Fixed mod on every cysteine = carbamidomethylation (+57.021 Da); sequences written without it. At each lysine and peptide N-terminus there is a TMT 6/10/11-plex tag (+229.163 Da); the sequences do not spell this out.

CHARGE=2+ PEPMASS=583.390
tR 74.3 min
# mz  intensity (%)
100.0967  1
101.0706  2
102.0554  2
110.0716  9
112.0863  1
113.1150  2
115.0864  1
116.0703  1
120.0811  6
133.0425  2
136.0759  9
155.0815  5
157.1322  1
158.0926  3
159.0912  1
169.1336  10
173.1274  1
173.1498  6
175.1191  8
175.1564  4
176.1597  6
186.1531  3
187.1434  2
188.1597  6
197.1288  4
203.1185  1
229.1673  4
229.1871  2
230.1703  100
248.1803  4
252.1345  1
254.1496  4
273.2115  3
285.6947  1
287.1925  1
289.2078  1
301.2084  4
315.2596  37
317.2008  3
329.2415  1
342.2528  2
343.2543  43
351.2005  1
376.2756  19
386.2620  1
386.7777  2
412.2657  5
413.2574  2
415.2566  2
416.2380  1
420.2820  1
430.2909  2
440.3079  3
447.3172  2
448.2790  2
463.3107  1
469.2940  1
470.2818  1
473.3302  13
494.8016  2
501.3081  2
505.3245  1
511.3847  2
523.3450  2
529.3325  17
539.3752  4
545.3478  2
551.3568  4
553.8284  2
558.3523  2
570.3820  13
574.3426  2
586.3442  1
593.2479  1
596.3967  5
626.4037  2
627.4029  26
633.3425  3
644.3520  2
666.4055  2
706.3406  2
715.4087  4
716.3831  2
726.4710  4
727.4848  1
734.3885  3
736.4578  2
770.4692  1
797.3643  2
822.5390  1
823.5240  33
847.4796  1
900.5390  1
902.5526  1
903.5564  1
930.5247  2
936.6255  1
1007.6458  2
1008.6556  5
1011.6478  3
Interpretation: LPVGPPK (0.99)
Chemical formula: C50[13C]8H98N10[15N]2O12
Monoisotopic mass: 1164.7636 Da
Explained intensity: 58%
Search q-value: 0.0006
From protein: Secretogranin-2 (SCG2, A0A8I3NTU0)
Location: 567-573
Order not fixed by the main ion series: none
Ion assignments:
376.2756 y1
473.3302 y2
570.3820 y3
627.4029 y4
726.4710 y5
823.5240 y6
412.2657 y6++
343.2543 b1
440.3079 b2
539.3752 b3
596.3967 b4
315.2596 a1
511.3847 a3
252.1345 GPP internal
254.1496 PVG internal
351.2005 PVGP internal
230.1703 whole tag

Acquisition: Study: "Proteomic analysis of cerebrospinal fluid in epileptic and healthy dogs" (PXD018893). The sample comes from Canis lupus familiaris. Conditions of this sample: material: cerebrospinal fluid. Enzyme: trypsin. Measurements were performed with Q Exactive Plus as the instrument.